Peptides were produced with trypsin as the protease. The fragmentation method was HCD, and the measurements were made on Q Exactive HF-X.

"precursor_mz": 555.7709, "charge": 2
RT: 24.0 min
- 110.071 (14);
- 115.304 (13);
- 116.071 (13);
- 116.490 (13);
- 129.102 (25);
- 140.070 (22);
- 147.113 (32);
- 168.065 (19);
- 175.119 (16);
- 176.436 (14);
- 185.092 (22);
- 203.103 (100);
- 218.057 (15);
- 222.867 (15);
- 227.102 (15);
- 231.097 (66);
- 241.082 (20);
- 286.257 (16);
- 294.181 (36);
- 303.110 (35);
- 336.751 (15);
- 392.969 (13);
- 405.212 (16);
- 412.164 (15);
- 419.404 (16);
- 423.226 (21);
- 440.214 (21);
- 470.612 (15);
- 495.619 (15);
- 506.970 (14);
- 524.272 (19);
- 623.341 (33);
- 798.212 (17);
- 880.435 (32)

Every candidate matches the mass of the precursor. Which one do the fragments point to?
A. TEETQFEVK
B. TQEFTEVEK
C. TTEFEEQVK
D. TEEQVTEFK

Choose D, TEEQVTEFK. Series b and y, matched ions: 3 for A, 1 for B, 2 for C and 7 for D.

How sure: very high
Peak labels:
mz,ion
129.102,y1-H2O
147.113,y1
203.103,a2
231.097,b2
294.181,y2
405.212,y3-H2O
423.226,y3
524.272,y4
623.341,y5
880.435,y7